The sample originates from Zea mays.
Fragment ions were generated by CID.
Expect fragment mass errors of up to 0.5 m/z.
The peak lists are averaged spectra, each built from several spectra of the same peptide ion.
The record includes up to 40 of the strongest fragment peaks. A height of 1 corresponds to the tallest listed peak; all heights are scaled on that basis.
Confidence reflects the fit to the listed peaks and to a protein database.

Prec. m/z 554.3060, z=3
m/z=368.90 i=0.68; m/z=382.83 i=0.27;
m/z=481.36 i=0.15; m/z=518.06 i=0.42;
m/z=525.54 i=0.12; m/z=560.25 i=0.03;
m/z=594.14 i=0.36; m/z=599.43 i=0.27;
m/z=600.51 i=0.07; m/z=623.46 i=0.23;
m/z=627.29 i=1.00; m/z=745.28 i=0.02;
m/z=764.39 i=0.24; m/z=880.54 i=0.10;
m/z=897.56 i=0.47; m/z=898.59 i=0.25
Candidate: (tmt)-LHFHDC(cam)FVK(tmt) - 90%
PTMs: a TMT 6/10/11-plex tag on the N-terminus, carbamidomethylation on C6 and a TMT 6/10/11-plex tag on K9; Elemental formula: C72[13C]8H119N17[15N]2O17S; Calculated monoisotopic mass: 1659.8961 Da; Explained intensity: 70%; Cleavages seen: 3 of 8; Residues whose order the peaks leave open: L1-F3, D5-F7, V8-K9
Identified fragments: 897.56 = y5+ | 518.06 = y6++ | 627.29 = b3+ | 764.39 = b4+ | 382.83 = b4++ | 594.14 = b7++ | 599.43 = a3+ | 898.59 = y5+ iso1